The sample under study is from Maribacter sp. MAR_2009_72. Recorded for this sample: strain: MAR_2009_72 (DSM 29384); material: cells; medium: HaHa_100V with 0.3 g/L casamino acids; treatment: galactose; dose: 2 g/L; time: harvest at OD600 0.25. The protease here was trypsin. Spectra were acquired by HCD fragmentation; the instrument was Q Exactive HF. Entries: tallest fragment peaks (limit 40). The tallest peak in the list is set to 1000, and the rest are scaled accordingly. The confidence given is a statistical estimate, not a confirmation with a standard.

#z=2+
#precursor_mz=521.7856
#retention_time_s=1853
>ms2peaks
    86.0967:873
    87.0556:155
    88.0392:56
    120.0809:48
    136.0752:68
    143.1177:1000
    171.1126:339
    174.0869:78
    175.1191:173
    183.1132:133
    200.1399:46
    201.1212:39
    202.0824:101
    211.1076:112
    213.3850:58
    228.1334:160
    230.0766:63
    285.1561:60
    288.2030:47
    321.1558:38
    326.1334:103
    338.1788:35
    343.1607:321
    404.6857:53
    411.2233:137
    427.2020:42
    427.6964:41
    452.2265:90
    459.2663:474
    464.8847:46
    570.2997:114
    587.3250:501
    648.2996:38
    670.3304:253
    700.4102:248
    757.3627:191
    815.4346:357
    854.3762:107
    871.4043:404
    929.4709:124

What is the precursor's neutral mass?
Applying (m/z − 1.00728) × 2 yields 1041.557 Da.

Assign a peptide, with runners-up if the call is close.
  LNDLQGNLR	99%

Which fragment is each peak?
Imm-L/I = 86.0967; Imm-N = 87.0556; Imm-D = 88.0392; y1 = 175.1191; a2 = 200.1399; int(ND-CO) = 202.0824; b2-NH3 = 211.1076; b2 = 228.1334; int(ND) = 230.0766; int(GNL) = 285.1561; y2 = 288.2030; b3-NH3 = 326.1334; b3 = 343.1607; y4 = 459.2663; y5-NH3 = 570.2997; y5 = 587.3250; y6 = 700.4102; y7 = 815.4346; y8 = 929.4709

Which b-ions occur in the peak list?
b2 and b3.

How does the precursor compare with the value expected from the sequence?
The mass error is -0.1 ppm, as the calculated m/z is 521.7856.

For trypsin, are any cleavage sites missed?
Missed cleavages: none.